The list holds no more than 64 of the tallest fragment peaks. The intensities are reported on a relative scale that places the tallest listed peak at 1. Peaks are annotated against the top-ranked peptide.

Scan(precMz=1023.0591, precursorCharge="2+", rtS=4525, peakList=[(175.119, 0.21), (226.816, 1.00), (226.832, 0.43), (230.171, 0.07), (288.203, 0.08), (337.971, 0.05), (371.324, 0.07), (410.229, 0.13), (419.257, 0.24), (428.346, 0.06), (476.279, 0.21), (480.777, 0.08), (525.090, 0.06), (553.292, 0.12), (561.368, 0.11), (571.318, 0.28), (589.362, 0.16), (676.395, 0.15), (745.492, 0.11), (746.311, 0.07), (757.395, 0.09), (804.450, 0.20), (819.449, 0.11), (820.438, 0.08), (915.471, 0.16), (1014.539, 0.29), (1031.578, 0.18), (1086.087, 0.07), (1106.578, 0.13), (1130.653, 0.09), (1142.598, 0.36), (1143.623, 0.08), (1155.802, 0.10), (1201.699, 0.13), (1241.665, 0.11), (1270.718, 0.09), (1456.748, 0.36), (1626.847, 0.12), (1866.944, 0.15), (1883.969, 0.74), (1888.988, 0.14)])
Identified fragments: 175.12 y1, 571.32 y5, 757.40 y6, 915.47 y8, 1014.54 y9, 1142.60 y11, 1241.67 y12, 1456.75 y14, 1626.85 y16, 419.26 b1, 476.28 b2, 589.36 b3, 676.40 b4, 804.45 b5, 1031.58 b8, 1130.65 b9, 1201.70 b10, 1270.72 b11-H2O, 561.37 a3
Possible peptides:
  [+304.2071]-NGISQVGAVASWPIADR (prob. 0.99)
Modifications: a TMTpro tag on the N-terminus
Elemental formula: C84[13C]7H146N24[15N]2O27
Theoretical neutral mass: 2044.1026 Da
Precursor error: +0.5 ppm
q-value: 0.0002
Order not fixed by the main ion series: G7-A8, P13-D16

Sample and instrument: Proteins were cut into peptides with trypsin. The mass spectrometer used for acquisition was Orbitrap Fusion Lumos.